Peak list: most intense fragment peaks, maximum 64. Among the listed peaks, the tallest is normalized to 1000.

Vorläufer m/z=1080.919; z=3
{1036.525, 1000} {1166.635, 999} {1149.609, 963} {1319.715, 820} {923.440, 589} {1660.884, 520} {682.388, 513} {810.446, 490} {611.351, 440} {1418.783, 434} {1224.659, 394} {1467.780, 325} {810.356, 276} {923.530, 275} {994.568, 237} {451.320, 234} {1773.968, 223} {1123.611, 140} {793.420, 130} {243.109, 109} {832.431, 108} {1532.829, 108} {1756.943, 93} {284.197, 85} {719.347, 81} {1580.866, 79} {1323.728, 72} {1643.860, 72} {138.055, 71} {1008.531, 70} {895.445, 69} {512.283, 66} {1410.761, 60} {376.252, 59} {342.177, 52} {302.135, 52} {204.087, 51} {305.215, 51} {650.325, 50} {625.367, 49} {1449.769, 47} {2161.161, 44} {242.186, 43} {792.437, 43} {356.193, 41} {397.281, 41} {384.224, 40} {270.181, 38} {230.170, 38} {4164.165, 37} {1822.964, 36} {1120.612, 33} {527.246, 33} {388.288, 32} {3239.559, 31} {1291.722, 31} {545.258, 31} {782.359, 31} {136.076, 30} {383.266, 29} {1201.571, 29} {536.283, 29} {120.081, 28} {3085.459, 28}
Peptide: (tmtpro)-AC(cam)NC(cam)LLLK(ac)VNQIGSVTEAIQAC(cam)K(tmtpro)
Conf.: good, 90%
Other possibilities: none found
Share of listed intensity explained: 85%
Measured neutral mass: 3239.735 Da
Residues the ladder does not order: none
Explained peaks:
{1036.525, 1000}(b6) {1166.635, 999}(?) {1149.609, 963}(b7) {1319.715, 820}(b8) {923.440, 589}(b5) {1660.884, 520}(b11) {682.388, 513}(y3) {810.446, 490}(y4) {611.351, 440}(y2) {1418.783, 434}(b9) {1224.659, 394}(y8) {1467.780, 325}(y11) {810.356, 276}(b4) {923.530, 275}(y5) {994.568, 237}(y6) {451.320, 234}(y1) {1773.968, 223}(b12) {1123.611, 140}(y7) {793.420, 130}(y4-NH3) {243.109, 109}(internal NQ) {832.431, 108}(?) {1532.829, 108}(b10) {1756.943, 93}(b12-NH3) {284.197, 85}(internal LK(ac)) {719.347, 81}(?) {1580.866, 79}(y12) {1323.728, 72}(y9) {1643.860, 72}(b11-NH3) {138.055, 71}(?) {1008.531, 70}(a6) {895.445, 69}(a5) {512.283, 66}(internal K(ac)VNQ) {1410.761, 60}(y10) {376.252, 59}(b1) {342.177, 52}(internal VNQ) {302.135, 52}(internal TEA) {204.087, 51}(?) {305.215, 51}(cleaved tag) {650.325, 50}(b3) {625.367, 49}(?) {1449.769, 47}(y11-H2O) {2161.161, 44}(?) {242.186, 43}(internal K(ac)V-CO) {792.437, 43}(y4-H2O) {356.193, 41}(internal NQI) {397.281, 41}(internal LLK(ac)) {384.224, 40}(internal K(ac)VN) {270.181, 38}(internal K(ac)V) {230.170, 38}(?) {4164.165, 37}(?) {1822.964, 36}(y14) {1120.612, 33}(?) {527.246, 33}(?) {388.288, 32}(?) {3239.559, 31}(?) {1291.722, 31}(a8) {545.258, 31}(?) {782.359, 31}(a4) {136.076, 30}(?) {383.266, 29}(internal LK(ac)V) {1201.571, 29}(?) {536.283, 29}(b2) {120.081, 28}(?) {3085.459, 28}(?)

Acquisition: The sample comes from Rattus norvegicus. Sample conditions: material: hippocampus; time: young adult (8 weeks old at start); tmt mix: ethanol gavage and water gavage rats; fraction: 14. Proteolysis was carried out with trypsin. MS used: Q Exactive HF.